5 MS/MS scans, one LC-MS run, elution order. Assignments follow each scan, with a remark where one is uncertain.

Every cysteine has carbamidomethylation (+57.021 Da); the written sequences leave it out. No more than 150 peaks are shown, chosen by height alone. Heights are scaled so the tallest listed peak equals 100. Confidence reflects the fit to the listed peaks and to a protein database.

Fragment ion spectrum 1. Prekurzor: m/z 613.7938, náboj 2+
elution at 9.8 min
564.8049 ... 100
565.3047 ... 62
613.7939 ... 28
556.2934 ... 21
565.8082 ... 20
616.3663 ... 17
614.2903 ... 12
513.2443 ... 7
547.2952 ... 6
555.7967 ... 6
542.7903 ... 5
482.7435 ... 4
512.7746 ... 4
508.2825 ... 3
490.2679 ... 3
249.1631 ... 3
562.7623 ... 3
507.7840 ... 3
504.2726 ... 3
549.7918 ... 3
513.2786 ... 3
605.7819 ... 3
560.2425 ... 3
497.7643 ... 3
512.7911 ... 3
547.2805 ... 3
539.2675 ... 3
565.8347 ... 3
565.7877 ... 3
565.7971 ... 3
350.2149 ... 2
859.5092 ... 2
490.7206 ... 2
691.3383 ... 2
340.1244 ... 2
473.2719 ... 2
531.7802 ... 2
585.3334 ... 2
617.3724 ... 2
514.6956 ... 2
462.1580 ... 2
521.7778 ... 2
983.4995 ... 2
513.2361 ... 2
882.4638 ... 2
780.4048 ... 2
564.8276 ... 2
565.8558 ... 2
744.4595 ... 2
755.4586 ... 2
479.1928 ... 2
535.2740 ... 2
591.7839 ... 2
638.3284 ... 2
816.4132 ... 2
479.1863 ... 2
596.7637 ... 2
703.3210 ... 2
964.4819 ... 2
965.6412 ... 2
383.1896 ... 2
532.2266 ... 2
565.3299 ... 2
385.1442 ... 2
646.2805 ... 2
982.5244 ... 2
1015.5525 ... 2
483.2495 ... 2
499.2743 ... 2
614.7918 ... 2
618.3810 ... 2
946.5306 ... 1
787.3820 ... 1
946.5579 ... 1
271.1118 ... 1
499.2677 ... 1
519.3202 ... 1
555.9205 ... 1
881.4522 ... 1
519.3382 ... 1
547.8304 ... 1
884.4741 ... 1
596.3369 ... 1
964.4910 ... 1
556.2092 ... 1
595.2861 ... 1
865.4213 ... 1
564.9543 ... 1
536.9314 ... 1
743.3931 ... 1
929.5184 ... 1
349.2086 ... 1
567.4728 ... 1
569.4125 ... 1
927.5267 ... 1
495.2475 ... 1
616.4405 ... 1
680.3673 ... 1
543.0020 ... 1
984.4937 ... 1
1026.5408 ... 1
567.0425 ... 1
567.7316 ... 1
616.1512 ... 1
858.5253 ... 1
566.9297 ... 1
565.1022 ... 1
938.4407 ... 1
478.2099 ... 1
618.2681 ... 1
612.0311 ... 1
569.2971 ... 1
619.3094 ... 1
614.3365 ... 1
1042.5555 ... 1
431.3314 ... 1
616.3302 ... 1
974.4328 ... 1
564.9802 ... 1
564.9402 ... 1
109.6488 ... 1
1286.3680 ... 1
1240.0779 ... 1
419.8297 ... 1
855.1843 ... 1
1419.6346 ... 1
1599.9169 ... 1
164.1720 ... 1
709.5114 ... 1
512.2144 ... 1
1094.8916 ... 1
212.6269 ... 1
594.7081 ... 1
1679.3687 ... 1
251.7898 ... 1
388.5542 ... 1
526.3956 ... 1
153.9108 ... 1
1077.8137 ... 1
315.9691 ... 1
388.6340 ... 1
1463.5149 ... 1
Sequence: NS(+79.97)SNKPAVTTK [0.95]; else NSS(+79.97)NKPAVTTK [0.05]
Mods: phosphorylation on S2
Elemental formula: C47H84N15O21P
Protein match: Nucleolar and coiled-body phosphoprotein 1 (NOLC1, Q14978)
Measured neutral mass: 1225.573 Da
Residues the ladder does not order: N1-S2, S3-N4, A7-V8, T9-K11
Assignments (top candidate): 349.2086 y3; 385.1442 b4-98; 473.2719 y9(2+); 507.7840 y10-98(2+); 508.2825 y10-98(2+) 13C; 513.2443 b5-98; 519.3202 y5; 532.2266 b10-17(2+); 564.8049 precursor-98(2+); 613.7939 precursor(2+); 614.2903 precursor(2+) 13C; 614.7918 precursor(2+) 13C2; 616.3663 y6; 617.3724 y6 13C; 618.3810 y6 13C2; 744.4595 y7; 780.4048 b8-98; 881.4522 b9-98; 927.5267 y9-18

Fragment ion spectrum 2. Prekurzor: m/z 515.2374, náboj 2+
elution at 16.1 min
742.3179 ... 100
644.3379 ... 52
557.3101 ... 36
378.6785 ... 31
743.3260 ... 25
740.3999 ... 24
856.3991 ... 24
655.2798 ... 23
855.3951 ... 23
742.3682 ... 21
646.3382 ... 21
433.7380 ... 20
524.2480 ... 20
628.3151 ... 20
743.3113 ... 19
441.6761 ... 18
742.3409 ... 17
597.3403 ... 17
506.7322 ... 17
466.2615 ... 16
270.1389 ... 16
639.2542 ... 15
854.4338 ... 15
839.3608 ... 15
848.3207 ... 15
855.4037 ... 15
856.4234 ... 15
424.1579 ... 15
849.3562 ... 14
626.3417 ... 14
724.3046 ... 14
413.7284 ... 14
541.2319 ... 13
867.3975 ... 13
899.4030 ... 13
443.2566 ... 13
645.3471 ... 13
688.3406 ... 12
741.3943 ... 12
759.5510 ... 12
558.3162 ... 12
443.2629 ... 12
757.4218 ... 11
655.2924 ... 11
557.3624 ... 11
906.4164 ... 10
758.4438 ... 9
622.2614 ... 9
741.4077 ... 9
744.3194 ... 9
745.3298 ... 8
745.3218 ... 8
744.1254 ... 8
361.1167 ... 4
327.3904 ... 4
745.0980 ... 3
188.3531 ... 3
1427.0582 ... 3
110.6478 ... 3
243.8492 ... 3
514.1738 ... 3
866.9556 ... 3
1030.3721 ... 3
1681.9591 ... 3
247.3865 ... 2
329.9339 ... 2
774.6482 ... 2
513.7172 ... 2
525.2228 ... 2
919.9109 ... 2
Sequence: SSLSNNS(+79.97)LK [0.99]
Mods: phosphorylation on S7
Elemental formula: C38H69N12O19P
Protein match: Ankyrin repeat domain-containing protein 50 (ANKRD50, Q9ULJ7)
Measured neutral mass: 1028.460 Da
Residues the ladder does not order: N6-K9
Assignments: 443.2629 y4-98; 541.2319 y4; 557.3101 y5-98; 558.3162 y5-98 13C; 644.3379 y6-98; 645.3471 y6-98 13C; 655.2798 y5; 724.3046 y6-18; 742.3179 y6; 757.4218 y7-98; 855.3951 y7; 856.3991 y7 13C

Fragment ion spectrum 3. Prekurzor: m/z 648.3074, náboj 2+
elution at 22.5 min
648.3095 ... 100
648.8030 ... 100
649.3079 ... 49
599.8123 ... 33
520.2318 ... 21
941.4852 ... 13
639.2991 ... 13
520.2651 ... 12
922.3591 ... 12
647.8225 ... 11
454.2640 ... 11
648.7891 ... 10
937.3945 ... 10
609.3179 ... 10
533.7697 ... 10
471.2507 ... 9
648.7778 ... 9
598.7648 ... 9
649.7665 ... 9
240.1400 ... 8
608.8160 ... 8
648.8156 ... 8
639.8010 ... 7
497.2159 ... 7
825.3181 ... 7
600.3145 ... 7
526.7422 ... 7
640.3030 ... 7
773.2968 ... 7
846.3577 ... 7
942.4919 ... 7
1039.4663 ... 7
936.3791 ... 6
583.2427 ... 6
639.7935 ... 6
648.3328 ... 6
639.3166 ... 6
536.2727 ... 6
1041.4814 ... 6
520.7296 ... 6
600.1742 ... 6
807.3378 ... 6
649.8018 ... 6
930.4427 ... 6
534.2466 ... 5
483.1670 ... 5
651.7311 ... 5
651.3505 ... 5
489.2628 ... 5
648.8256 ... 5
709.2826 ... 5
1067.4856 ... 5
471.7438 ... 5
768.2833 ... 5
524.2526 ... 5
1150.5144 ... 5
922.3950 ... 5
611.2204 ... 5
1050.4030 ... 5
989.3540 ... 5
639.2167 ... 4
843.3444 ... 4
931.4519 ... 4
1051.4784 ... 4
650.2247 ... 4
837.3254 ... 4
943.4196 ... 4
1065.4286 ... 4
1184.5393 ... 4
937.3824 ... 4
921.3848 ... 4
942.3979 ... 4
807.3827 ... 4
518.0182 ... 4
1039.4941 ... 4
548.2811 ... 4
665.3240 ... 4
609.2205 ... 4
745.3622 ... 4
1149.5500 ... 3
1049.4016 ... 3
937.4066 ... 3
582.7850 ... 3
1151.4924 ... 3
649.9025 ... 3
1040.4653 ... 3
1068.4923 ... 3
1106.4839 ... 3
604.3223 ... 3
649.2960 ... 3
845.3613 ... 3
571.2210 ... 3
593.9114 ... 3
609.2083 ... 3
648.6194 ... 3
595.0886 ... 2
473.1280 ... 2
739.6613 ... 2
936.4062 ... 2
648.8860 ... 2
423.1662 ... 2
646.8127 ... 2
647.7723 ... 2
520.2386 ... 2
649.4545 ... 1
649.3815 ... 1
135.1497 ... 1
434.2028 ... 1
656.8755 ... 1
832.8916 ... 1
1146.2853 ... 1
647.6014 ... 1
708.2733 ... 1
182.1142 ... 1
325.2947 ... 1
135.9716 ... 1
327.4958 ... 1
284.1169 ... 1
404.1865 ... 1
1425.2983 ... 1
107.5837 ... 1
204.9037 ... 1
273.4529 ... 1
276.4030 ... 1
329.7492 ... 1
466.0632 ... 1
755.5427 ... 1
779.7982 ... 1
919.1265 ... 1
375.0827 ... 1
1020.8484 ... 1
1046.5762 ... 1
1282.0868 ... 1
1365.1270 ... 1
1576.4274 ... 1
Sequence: IDHY(+79.97)VVEVNK [0.90]
Mods: phosphorylation on Y4
Elemental formula: C55H87N14O20P
Protein match: Rabenosyn-5 (RBSN, Q9H1K0)
Measured neutral mass: 1294.600 Da
Residues the ladder does not order: I1-D2, H3-Y4, V8-K10
Assignments: 471.2507 y4-18; 489.2628 y4; 534.2466 y8(2+); 583.2427 y9-17(2+); 609.2083 b4; 639.2991 precursor-18(2+); 639.8010 precursor-18(2+) 13C; 640.3030 precursor-18(2+) 13C2; 708.2733 b5; 807.3378 b6; 936.3791 b7; 937.3824 b7 13C; 1067.4856 y8; 1068.4923 y8 13C

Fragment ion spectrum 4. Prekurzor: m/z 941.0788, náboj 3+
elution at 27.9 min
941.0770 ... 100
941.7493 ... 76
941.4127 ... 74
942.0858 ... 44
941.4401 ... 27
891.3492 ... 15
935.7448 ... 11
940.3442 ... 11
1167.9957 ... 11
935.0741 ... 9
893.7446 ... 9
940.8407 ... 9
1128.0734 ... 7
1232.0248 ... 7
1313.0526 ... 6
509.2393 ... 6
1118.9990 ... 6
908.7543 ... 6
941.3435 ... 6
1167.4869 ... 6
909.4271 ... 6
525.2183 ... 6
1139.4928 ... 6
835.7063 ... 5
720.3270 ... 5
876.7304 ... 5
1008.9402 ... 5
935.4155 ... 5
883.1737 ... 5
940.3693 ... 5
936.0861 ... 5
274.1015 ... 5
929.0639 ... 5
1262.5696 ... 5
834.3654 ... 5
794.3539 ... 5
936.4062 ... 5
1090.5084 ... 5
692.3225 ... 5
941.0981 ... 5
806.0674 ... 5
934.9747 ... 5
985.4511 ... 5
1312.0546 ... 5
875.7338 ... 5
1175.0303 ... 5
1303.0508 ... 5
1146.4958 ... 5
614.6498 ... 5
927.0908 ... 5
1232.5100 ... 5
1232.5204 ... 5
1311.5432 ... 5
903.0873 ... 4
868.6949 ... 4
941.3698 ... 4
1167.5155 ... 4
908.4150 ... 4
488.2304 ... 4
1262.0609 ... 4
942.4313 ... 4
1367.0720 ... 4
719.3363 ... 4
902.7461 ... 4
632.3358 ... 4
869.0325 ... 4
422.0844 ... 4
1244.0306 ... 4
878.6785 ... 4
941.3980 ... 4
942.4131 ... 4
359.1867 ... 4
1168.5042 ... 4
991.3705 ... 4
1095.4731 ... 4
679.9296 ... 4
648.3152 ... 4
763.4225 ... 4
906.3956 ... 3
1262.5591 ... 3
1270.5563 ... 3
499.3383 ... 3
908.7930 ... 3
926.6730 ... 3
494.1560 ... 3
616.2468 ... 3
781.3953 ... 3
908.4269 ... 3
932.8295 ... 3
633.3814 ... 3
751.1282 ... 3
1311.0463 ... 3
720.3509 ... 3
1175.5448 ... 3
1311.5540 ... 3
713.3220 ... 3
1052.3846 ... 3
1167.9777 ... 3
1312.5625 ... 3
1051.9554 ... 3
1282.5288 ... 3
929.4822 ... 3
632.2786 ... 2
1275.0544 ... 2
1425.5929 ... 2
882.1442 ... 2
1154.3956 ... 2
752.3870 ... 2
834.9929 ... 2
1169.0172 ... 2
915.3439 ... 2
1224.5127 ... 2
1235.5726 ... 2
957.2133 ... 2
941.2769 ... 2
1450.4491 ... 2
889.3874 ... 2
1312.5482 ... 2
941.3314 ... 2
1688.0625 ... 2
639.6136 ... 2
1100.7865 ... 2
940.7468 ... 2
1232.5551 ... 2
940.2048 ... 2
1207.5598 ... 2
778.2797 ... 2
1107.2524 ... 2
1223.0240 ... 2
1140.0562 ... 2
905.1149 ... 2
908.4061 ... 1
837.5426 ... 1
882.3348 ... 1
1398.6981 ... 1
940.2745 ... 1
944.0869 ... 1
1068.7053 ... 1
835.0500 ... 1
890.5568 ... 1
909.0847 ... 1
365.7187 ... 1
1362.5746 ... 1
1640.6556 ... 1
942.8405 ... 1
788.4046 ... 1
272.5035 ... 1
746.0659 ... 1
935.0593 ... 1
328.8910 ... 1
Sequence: VTGTEGSSSTLVDY(+79.97)TSTSSTGGS(+79.97)PVRK [0.20]; else VTGTEGSSSTLVDYTSTSS(+79.97)TGGS(+79.97)PVRK [0.10]; else VTGTEGSSSTLVDYTSTS(+79.97)STGGS(+79.97)PVRK [0.10]; else VTGTEGSSSTLVDYTS(+79.97)TSSTGGS(+79.97)PVRK [0.05]
Measured neutral mass: 2820.215 Da
Assignments (top candidate): 359.1867 b4; 488.2304 b5; 499.3383 y4; 632.2786 b7; 648.3152 y5-18; 889.3874 b10-18; 908.4150 precursor-98(3+); 908.7543 precursor-98(3+) 13C; 909.0847 precursor-98(3+) 13C2; 935.0741 precursor-18(3+); 935.4155 precursor-18(3+) 13C; 935.7448 precursor-18(3+) 13C2; 936.0861 precursor-18(3+) 13C3; 1051.9554 y19(2+); 1095.4731 y20(2+); 1139.4928 y11-17; 1167.4869 y22(2+); 1167.9957 y22(2+) 13C; 1168.5042 y22(2+) 13C2; 1223.0240 y23-18(2+); 1232.0248 y23(2+); 1232.5204 y23(2+) 13C; 1262.0609 y25-98(2+); 1262.5591 y25-98(2+) 13C; 1262.5696 y25-98(2+) 13C; 1282.5288 y24(2+); 1311.0463 y25(2+); 1311.5432 y25(2+) 13C; 1311.5540 y25(2+) 13C; 1312.0546 y25(2+) 13C2; 1312.5482 y25(2+) 13C3; 1312.5625 y25(2+) 13C3

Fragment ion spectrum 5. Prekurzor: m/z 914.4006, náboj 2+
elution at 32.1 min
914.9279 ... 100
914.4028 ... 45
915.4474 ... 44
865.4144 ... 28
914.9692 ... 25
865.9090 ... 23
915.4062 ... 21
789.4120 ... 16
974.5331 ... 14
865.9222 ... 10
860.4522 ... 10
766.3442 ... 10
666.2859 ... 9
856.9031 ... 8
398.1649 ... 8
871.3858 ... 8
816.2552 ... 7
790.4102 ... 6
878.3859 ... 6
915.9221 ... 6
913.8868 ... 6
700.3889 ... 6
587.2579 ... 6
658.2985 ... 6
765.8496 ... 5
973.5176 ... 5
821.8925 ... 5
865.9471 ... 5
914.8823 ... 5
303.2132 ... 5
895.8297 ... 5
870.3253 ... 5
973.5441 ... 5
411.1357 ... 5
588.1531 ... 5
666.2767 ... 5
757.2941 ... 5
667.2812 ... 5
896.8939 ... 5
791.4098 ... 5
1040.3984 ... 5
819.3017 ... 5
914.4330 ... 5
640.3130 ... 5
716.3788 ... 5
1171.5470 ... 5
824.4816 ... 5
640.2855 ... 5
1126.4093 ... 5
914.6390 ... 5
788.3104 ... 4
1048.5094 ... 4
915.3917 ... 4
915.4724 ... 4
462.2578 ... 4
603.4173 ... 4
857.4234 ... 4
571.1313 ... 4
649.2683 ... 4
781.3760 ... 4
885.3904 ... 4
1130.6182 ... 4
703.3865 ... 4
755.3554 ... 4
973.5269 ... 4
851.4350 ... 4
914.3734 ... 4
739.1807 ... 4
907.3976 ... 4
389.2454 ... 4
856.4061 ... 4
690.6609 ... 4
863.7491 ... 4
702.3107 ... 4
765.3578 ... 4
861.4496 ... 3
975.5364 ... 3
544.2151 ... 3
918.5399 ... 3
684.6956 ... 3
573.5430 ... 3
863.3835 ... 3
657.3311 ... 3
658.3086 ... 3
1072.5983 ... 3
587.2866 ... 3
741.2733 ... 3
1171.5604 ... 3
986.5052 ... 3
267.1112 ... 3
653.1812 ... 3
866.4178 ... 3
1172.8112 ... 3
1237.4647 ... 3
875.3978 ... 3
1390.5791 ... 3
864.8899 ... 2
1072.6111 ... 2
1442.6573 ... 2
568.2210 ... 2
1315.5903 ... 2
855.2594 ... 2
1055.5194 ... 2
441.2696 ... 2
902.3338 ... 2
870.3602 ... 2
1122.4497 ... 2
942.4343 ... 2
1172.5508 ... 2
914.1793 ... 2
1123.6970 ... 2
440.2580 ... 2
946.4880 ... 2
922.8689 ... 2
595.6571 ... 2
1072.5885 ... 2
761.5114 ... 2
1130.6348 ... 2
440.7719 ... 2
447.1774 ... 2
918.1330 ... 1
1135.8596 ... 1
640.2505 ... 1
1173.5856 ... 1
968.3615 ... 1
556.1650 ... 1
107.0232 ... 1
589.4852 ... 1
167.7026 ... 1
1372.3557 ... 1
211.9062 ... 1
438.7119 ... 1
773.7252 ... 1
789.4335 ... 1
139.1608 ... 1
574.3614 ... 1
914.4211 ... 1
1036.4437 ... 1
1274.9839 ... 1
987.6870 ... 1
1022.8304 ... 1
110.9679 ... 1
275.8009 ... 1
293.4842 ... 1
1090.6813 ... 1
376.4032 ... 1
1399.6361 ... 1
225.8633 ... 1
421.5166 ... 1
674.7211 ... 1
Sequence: CS(+79.97)QDQGVLASELAQNK [0.90]
Mods: phosphorylation on S2
Elemental formula: C70H119N22O31PS
Protein match: Coiled-coil domain-containing protein 86 (CCDC86, Q9H6F5)
Measured neutral mass: 1826.787 Da
Residues the ladder does not order: C1-D4, Q5-G6, E11-K16
Assignments: 571.1313 b4; 739.1807 b6-17; 757.2941 b7-98; 789.4120 y7; 790.4102 y7 13C; 791.4098 y7 13C2; 855.2594 b7; 860.4522 y8; 861.4496 y8 13C; 865.4144 precursor-98(2+); 865.9090 precursor-98(2+) 13C; 865.9222 precursor-98(2+) 13C; 866.4178 precursor-98(2+) 13C2; 870.3602 b8-98; 914.4028 precursor(2+); 968.3615 b8; 973.5269 y9; 1072.5983 y10; 1126.4093 b10; 1237.4647 b11-18

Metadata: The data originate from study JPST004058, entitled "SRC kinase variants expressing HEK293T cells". Sample species: Homo sapiens. The sample: strain: HEK293T; material: cell lysate; extract: TiO2 phosphopeptide enrichment. Proteins were subjected to digestion with trypsin.